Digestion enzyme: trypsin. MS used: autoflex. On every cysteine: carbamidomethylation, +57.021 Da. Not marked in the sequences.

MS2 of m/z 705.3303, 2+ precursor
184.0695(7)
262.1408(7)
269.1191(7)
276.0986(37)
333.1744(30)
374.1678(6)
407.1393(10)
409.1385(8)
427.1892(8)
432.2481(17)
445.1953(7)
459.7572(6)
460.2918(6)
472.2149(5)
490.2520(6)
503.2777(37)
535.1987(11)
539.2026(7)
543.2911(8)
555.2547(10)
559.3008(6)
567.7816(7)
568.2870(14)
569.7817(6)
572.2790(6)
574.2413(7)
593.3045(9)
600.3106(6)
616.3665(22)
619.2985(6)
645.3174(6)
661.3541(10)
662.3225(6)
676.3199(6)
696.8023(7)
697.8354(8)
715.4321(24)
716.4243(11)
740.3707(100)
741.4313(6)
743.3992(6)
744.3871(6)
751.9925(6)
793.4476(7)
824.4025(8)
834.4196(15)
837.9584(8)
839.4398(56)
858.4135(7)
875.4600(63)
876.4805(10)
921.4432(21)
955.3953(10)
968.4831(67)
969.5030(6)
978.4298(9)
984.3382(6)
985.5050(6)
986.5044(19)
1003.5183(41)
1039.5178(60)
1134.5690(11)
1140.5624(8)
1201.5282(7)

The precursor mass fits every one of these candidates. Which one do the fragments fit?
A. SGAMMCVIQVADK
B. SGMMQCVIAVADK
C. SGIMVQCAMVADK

It is B, SGMMQCVIAVADK. Totals of matched b and y ions: 4 for A, 14 for B and 4 for C.

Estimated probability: 99%
Matched peaks: 262.1408 [y2]; 276.0986 [b3]; 333.1744 [y3]; 407.1393 [b4]; 432.2481 [y4]; 503.2777 [y5]; 535.1987 [b5]; 567.7816 [y10^2+]; 616.3665 [y6]; 715.4321 [y7]; 875.4600 [y8]; 978.4298 [b9]; 985.5050 [y9-H2O]; 986.5044 [y9-NH3]; 1003.5183 [y9]; 1134.5690 [y10]